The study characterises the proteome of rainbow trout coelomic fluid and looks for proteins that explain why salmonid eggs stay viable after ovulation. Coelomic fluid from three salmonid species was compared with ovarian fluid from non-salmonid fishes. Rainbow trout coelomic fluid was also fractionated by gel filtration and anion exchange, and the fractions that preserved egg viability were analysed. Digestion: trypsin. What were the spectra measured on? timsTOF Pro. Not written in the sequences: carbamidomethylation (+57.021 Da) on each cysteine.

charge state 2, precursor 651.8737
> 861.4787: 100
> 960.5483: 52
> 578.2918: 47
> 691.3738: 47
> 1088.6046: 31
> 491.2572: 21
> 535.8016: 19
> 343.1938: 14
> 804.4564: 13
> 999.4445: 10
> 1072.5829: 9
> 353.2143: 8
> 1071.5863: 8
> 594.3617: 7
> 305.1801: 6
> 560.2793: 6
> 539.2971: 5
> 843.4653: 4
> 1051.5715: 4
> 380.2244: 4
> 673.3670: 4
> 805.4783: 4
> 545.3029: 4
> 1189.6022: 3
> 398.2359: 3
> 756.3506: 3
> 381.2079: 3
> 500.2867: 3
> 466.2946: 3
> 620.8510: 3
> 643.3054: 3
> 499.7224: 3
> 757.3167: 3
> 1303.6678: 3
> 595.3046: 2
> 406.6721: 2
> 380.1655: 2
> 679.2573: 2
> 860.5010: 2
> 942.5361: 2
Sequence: TIQVGLISWGTK
Probability correct: 0.99
Chemical formula: C60H99N15O17 | Monoisotopic mass: 1301.7343 Da | Intensity explained: 84% | Measured neutral mass: 1301.733 Da | Stretches of unproven order: T1-I2, G10-K12
Fragment ions: y3 (305.18); b3 (343.19); int IQVG (398.24); y4 (491.26); int LISW (500.29); y10-H2O^2 (535.80); y5-H2O (560.28); y5 (578.29); b6-H2O (594.36); y6-H2O (673.37); y6 (691.37); y7 (804.46); y8-H2O (843.47); y8 (861.48); y9-H2O (942.54); y9 (960.55); y10-NH3 (1071.59); y10-NH3 M+1 (1072.58); y10 (1088.60)